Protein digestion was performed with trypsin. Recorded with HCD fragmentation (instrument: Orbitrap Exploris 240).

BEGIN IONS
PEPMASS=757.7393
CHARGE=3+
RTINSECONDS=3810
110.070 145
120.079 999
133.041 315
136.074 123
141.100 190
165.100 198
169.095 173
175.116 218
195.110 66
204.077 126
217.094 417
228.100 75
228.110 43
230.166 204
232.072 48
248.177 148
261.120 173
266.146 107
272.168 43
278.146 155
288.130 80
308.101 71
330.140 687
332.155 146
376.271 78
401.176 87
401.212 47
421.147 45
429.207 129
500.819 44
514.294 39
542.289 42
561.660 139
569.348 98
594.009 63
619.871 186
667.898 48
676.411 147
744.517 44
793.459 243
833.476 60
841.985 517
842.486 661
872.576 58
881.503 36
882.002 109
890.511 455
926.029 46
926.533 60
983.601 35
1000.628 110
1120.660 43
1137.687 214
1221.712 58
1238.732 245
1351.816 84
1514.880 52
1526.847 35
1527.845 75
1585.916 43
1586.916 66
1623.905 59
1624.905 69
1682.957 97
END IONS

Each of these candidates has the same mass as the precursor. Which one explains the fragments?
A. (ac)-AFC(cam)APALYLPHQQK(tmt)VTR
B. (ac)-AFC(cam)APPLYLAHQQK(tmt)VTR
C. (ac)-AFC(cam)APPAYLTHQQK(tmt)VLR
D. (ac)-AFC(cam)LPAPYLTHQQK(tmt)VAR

Option C: (ac)-AFC(cam)APPAYLTHQQK(tmt)VLR. b and y ions matched to peaks: 7 for A, 9 for B, 20 for C and 4 for D.

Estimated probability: 99%
Fragment assignments:
y1 175.116
y4 744.517
y5 872.576
y6 1000.628
y6^2 500.819
y7 1137.687
y7^2 569.348
y8 1238.732
y8^2 619.871
y9 1351.816
y9^2 676.411
y10 1514.880
y11 1585.916
y11^2 793.459
y12 1682.957
y12^2 841.985
y13^2 890.511
y14^2 926.029
b2 261.120
b3 421.147
y6-NH3 983.601
y7-NH3 1120.660
y8-NH3 1221.712
y9-NH3^2 667.898
y12-NH3^2 833.476
y13-H2O^2 881.503
y13-NH3^2 882.002
int. AP-CO 141.100
int. AP 169.095
int. PP 195.110
int. C(cam)A-CO 204.077
int. C(cam)A 232.072
int. APP 266.146
int. FC(cam) 308.101
int. PAY 332.155
int. PPAY 429.207
int. PPAYL 542.289
imm(H) 110.070
imm(F) 120.079
imm(C(cam)) 133.041
imm(Y) 136.074
whole tag 230.166
y12^2+i 842.486
y14^2+i 926.533
y11+i 1586.916